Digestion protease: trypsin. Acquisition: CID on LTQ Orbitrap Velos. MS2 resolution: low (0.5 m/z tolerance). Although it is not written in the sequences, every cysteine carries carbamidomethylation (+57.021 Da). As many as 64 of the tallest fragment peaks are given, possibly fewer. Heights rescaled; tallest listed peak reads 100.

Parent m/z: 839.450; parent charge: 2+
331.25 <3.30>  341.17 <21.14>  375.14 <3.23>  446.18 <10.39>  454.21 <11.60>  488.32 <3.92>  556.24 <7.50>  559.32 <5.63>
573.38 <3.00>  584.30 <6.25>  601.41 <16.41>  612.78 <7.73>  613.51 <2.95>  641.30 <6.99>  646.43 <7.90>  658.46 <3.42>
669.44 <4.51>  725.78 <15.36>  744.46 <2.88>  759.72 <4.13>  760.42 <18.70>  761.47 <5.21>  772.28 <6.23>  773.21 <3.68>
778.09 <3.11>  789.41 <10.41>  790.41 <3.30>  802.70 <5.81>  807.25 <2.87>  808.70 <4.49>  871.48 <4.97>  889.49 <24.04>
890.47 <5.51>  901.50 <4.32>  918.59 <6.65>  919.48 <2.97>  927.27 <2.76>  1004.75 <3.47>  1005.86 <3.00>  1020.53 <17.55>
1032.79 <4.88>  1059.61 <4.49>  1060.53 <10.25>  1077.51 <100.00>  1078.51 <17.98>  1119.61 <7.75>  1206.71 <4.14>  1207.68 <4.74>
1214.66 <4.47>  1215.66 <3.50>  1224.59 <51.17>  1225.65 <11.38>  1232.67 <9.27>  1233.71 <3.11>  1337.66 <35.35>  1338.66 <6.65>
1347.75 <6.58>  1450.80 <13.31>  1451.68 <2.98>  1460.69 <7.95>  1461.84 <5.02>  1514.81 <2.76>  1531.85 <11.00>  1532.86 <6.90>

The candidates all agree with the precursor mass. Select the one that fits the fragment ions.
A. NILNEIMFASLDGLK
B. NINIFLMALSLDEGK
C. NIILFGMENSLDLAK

C, that is, NIILFGMENSLDLAK.

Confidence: very strong
Peaks accounted for:
mz,ion
331.25,y3 +LAK
446.18,y4 +D
559.32,y5 +L
646.43,y6 +S
760.42,y7 +N
889.49,y8 +E
1020.53,y9 +M
1077.51,y10 +G
1224.59,y11 +F
612.78,y11++
1337.66,y12 +L
669.44,y12++
1450.80,y13 +I
725.78,y13++
341.17,b3 +NII
454.21,b4 +L
601.41,b5 +F
658.46,b6 +G
789.41,b7 +M
918.59,b8 +E
1119.61,b10 +NS
1232.67,b11 +L
1347.75,b12 +D
1460.69,b13 +L
1531.85,b14 +A
871.48,y8-H2O
1059.61,y10-H2O
1060.53,y10-NH3
584.30,b5-NH3
641.30,b6-NH3
901.50,b8-NH3
1214.66,b11-H2O
1514.81,b14-NH3
573.38,a5
790.41,b7 13C
919.48,b8 13C
1078.51,y10 13C
1225.65,y11 13C
1233.71,b11 13C
1338.66,y12 13C
1451.68,y13 13C
1461.84,b13 13C
1532.86,b14 13C